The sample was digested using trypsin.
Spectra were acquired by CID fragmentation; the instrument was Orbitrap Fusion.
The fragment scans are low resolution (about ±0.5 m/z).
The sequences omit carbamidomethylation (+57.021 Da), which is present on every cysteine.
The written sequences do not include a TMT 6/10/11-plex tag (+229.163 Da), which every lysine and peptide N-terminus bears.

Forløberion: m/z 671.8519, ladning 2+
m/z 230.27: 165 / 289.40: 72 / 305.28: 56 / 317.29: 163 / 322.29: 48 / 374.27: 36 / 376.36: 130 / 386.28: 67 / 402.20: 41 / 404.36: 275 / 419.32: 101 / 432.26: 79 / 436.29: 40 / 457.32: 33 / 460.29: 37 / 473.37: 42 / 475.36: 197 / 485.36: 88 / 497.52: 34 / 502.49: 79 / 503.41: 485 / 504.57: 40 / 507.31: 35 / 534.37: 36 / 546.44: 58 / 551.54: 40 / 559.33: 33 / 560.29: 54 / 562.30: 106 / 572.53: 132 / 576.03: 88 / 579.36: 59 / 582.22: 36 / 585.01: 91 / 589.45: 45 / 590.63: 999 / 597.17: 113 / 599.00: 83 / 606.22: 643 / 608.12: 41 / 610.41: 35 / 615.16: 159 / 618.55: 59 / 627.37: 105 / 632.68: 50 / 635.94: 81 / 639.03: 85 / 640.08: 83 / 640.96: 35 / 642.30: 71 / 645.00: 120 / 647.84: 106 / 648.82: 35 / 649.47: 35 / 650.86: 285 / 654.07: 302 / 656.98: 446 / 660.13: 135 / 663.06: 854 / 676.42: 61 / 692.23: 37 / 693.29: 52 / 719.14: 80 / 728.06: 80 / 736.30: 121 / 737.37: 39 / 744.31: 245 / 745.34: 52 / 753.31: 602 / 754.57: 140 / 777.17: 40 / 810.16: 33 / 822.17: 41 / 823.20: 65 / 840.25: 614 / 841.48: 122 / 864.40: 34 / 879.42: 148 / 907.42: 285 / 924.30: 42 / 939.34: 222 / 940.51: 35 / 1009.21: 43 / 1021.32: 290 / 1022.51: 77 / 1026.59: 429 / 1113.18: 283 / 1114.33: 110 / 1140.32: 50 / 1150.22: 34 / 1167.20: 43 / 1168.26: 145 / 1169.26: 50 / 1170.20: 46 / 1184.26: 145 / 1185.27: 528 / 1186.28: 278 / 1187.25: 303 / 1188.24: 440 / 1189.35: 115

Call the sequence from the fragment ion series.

A precursor at m/z 671.8519 with charge 2+ means a neutral mass of 1341.689 Da.

y ladder (C-terminus first), start = water + proton (19.018):
y2 322.29: +303.27 = a gap consistent with F + R, or M(+15.99) + R
y3 436.29: +114.00 = N
y4 599.00: +162.71 = Y
y6 753.31: +154.31 = a gap consistent with G + P
y7 840.25: +86.94 = S
y8 939.34: +99.09 = V
y9 1026.59: +87.25 = S
From the end of the y ladder to the whole peptide (MH+): 316.11 = S with the terminal +229.16

Take a proton (1.007) as the start and read the b series from the N-terminus:
b1 317.29: +316.28 = S with the terminal +229.16
b2 404.36: +87.07 = S
b3 503.41: +99.05 = V
b(n) 744.31: +240.90 = a gap consistent with L/I + Q
b(n) 907.42: +163.11 = Y
b(n) 1021.32: +113.90 = N
Delta mass, final b ion to full peptide (MH+ minus water): 303.37 = a gap consistent with F + R, or M(+15.99) + R

Together the steps give SSVS(154.31 Da)YN(303.27 Da), with each open stretch written as its mass.

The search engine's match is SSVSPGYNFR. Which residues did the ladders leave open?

154.31 = PG (calculated 154.074)
303.27 = FR (calculated 303.170)
Its calculated mass is 1341.688 Da, and the precursor gives 1341.689.

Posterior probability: 99%
Ions assigned:
| m/z | ion |
|---|---|
| 317.29 | b1+ |
| 322.29 | y2+ |
| 376.36 | a2+ |
| 386.28 | b2-H2O+ |
| 404.36 | b2+ |
| 436.29 | y3+ |
| 475.36 | a3+ |
| 485.36 | b3-H2O+ |
| 503.41 | b3+ |
| 504.57 | b3+ 13C |
| 562.30 | a4+ |
| 582.22 | y4-NH3+ |
| 599.00 | y4+ |
| 663.06 | prec-H2O++ |
| 736.30 | y6-NH3+ |
| 737.37 | y6-NH3+ 13C |
| 744.31 | b6+ |
| 745.34 | b6+ 13C |
| 753.31 | y6+ |
| 840.25 | y7+ |
| 907.42 | b7+ |
| 939.34 | y8+ |
| 940.51 | y8+ 13C |
| 1021.32 | b8+ |
| 1022.51 | b8+ 13C |
| 1026.59 | y9+ |